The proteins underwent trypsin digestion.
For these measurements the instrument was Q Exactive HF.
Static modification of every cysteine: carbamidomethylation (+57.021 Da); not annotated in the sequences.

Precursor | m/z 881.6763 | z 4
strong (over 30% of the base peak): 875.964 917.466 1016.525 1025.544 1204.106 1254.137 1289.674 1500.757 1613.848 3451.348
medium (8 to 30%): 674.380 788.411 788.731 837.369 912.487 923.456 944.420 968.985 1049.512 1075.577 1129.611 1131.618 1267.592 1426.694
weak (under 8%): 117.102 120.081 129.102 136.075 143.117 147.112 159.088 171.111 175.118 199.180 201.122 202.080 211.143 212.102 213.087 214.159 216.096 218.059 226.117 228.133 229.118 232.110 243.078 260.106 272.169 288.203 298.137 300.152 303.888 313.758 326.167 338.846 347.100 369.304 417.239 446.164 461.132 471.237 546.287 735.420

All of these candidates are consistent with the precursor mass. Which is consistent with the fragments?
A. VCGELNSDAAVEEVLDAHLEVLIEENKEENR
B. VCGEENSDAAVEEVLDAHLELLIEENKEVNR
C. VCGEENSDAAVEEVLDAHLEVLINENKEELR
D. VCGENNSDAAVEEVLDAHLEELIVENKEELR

D

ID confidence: very strong
Assignments: 143.117 = int(AV-CO) | 171.111 = int(AV) | 175.118 = y(1) | 201.122 = int(VE-CO) | 202.080 = int(NS) | 218.059 = int(CG) | 229.118 = int(VE) | 232.110 = a(2) | 260.106 = b(2) | 288.203 = y(2) | 300.152 = int(AVE) | 347.100 = int(CGE) | 417.239 = y(3) | 446.164 = b(4) | 546.287 = y(4) | 674.380 = y(5) | 788.411 = y(6) | 875.964 = y(14)²⁺ | 917.466 = y(7) | 968.985 = y(16)²⁺ | 1016.525 = y(8) | 1025.544 = y(17)²⁺ | 1129.611 = y(9) | 1204.106 = y(20)²⁺ | 1500.757 = y(12) | 1613.848 = y(13)